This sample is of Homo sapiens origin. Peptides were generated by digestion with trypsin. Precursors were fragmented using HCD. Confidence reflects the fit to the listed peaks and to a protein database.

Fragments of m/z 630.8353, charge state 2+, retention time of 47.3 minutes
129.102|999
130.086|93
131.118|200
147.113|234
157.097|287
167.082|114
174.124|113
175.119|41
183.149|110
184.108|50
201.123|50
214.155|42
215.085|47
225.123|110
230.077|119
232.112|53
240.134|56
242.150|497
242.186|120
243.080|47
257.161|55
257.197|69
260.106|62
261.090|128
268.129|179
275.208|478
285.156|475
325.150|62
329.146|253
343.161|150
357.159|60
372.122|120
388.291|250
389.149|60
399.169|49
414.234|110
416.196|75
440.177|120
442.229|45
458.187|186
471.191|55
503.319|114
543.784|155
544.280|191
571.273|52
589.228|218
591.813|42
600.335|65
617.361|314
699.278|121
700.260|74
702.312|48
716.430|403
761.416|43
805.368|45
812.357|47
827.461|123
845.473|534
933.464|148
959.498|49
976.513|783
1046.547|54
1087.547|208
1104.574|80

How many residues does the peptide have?
A total of 10 residues.

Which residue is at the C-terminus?
K, that is, lysine.

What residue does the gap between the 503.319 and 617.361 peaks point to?
The match is asparagine (N): gap 114.042, residue mass 114.043.

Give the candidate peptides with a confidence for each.
(carb)-LQMEVNDIKK [0.99]

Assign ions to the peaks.
147.113 -> y1; 275.208 -> y2; 388.291 -> y3; 503.319 -> y4; 617.361 -> y5; 716.430 -> y6; 845.473 -> y7; 976.513 -> y8; 1104.574 -> y9; 157.097 -> b1; 285.156 -> b2; 416.196 -> b3; 130.086 -> y1-NH3; 257.197 -> y2-H2O; 600.335 -> y5-NH3; 827.461 -> y7-H2O; 414.234 -> y7-H2O 2+; 1087.547 -> y9-NH3; 543.784 -> y9-H2O 2+; 544.280 -> y9-NH3 2+; 268.129 -> b2-NH3; 399.169 -> b3-NH3; 129.102 -> a1; 257.161 -> a2; 230.077 -> internal ND; 232.112 -> internal QM-CO; 242.186 -> internal IK; 243.080 -> internal ME-H2O; 260.106 -> internal QM; 261.090 -> internal ME; 325.150 -> internal EVN-H2O; 329.146 -> internal VND; 343.161 -> internal EVN; 389.149 -> internal QME; 442.229 -> internal VNDI; 458.187 -> internal EVND